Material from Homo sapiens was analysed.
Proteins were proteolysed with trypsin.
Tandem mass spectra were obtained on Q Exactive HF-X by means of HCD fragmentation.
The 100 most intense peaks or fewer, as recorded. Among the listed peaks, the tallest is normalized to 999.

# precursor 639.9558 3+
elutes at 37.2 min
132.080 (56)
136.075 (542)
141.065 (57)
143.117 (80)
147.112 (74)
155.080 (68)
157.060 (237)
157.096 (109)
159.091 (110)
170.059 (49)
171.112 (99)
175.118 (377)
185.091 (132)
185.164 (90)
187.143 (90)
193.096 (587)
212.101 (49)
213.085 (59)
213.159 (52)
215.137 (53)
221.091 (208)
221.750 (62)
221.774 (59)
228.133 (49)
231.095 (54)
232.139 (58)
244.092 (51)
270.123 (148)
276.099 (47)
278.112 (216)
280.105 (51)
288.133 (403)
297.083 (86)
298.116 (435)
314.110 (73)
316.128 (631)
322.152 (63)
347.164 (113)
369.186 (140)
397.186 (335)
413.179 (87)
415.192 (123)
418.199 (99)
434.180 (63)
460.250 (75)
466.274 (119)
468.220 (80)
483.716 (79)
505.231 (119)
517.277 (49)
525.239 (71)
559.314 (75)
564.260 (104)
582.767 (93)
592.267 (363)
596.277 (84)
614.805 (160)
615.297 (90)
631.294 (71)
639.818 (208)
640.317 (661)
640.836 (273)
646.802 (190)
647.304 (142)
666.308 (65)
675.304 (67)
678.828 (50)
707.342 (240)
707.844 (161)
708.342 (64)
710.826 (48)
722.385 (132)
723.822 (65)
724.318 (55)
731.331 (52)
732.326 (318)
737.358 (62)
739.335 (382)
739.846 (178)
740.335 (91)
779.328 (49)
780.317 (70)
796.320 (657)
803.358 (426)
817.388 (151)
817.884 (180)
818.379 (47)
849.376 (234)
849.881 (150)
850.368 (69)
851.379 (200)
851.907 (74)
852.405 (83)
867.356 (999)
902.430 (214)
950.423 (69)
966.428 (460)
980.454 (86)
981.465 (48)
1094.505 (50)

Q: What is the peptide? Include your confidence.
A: GYGYGQGAGTLNM(+15.99)DRGER (0.99)

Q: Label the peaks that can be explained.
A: y(1) = 175.118; y(4) = 517.277; y(10)^2 = 582.767; y(12)^2 = 646.802; y(13)^2 = 710.826; y(14)^2 = 739.335; y(16)^2 = 849.376; b(2) = 221.091; b(3) = 278.112; b(15)^2 = 779.328; y(13)-64^2 = 678.828; y(14)-64^2 = 707.342; a(2) = 193.096; Imm-Y = 136.075; y(12)^2 iso1 = 647.304; y(14)-64^2 iso1 = 707.844; y(14)-64^2 iso2 = 708.342; y(16)^2 iso1 = 849.881

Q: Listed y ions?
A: y1, y4, y10, y12, y13, y14 and y16.